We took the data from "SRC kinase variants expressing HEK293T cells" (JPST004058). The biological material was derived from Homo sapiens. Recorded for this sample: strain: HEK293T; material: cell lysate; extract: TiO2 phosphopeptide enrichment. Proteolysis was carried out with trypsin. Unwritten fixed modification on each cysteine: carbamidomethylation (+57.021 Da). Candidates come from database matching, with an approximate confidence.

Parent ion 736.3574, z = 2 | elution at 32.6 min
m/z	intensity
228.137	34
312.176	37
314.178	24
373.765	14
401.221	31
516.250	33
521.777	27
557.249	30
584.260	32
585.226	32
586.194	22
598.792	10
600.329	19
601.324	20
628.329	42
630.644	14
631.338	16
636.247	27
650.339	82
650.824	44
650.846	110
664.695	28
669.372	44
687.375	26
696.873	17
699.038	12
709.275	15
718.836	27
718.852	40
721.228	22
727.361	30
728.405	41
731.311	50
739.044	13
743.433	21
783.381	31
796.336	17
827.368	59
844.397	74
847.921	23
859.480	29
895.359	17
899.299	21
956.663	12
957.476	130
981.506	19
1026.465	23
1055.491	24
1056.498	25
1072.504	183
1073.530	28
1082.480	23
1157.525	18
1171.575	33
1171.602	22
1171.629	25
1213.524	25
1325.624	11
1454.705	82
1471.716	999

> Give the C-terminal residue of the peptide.
Residue: lysine (K).

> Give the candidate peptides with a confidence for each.
- GDKVDILY[+79.9663]NNIK - 99%

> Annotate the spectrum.
  628.329 b6
  650.339 y10^2+
  650.846 y10^2+ isotope
  687.375 precursor-H3PO4^2+
  727.361 precursor-H2O^2+
  731.311 y5
  827.368 y6-NH3
  844.397 y6
  957.476 y7
  1055.491 y8-NH3
  1056.498 y8-NH3 isotope
  1072.504 y8
  1171.575 y9
  1325.624 b11
  1471.716 precursor